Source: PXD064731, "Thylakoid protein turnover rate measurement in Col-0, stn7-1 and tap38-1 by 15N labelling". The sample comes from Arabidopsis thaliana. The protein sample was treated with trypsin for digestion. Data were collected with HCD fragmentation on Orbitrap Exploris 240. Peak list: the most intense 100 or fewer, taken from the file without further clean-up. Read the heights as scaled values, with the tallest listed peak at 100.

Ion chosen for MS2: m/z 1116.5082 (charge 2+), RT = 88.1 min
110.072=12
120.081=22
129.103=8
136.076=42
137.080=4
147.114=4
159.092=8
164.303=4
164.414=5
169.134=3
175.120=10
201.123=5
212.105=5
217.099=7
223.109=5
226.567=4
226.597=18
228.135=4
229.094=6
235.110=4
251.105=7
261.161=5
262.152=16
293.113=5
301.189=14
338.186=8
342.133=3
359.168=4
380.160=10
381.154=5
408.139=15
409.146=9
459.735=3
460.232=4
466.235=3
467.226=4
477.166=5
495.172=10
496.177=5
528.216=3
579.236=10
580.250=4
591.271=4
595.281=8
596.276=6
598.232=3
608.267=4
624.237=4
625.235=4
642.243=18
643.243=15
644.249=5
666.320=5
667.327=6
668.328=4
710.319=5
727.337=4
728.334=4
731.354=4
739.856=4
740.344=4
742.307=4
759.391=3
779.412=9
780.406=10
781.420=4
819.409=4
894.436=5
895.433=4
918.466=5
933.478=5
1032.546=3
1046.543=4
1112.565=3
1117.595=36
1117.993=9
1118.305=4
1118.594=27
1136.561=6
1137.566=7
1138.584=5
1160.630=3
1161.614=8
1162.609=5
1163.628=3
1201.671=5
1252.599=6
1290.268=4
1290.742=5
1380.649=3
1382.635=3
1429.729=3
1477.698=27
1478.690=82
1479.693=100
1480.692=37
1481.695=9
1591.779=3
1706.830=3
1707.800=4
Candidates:
1. FSYEDIPEDLEDLAQEYR	99%
Mods: none | Chemical formula: C99H142N22O37 | Monoisotopic mass: 2230.9906 Da | Share of listed intensity explained: 27% | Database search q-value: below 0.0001 | Neutral mass: 2231.002 Da | Residues whose order the peaks leave open: F1-S2, Y3-D5, E8-D9, L10-E11
Fragment matches: 175.120 [y1+]; 338.186 [y2+]; 467.226 [y3+]; 595.281 [y4+]; 666.320 [y5+]; 779.412 [y6+]; 894.436 [y7+]; 1136.561 [y9+]; 1380.649 [y11+]; 1477.698 [y12+]; 235.110 [b2+]; 642.243 [b5+]; 217.099 [b2-H2O+]; 380.160 [b3-H2O+]; 624.237 [b5-H2O+]; 342.133 [internal PED]; 495.172 [internal SYED]; 120.081 [imm F]; 136.076 [imm Y]; 137.080 [imm Y iso1]; 496.177 [internal SYED iso1]; 643.243 [b5+ iso1]; 644.249 [b5+ iso2]; 895.433 [y7+ iso1]; 1137.566 [y9+ iso1]